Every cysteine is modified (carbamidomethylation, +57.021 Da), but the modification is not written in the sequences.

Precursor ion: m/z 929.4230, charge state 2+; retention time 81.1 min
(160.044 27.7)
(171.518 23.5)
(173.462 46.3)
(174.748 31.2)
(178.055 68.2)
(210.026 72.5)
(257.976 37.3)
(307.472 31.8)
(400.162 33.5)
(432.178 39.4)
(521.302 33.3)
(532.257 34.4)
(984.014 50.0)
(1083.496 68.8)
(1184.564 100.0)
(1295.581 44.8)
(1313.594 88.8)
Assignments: 521.30 (y5); 1083.50 (y10); 1184.56 (y11); 1313.59 (y12); 432.18 (b4); 1295.58 (y12-18)
Assignment: SSQEIETSSCLDSLSSK
Confidence in the match: probable
Not ruled out: nothing close
Mods: only the fixed ones
Cleavages seen: 5 of 16
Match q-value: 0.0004
From protein: Signal-induced proliferation-associated 1-like protein 1 (SIPA1L1, O43166)
Position in protein: 96-112
Protein's organism: Homo sapiens

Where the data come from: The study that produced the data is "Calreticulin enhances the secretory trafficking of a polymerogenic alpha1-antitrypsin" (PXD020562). Source organism: Homo sapiens. The peptides result from digestion with trypsin. Fragmentation used: HCD.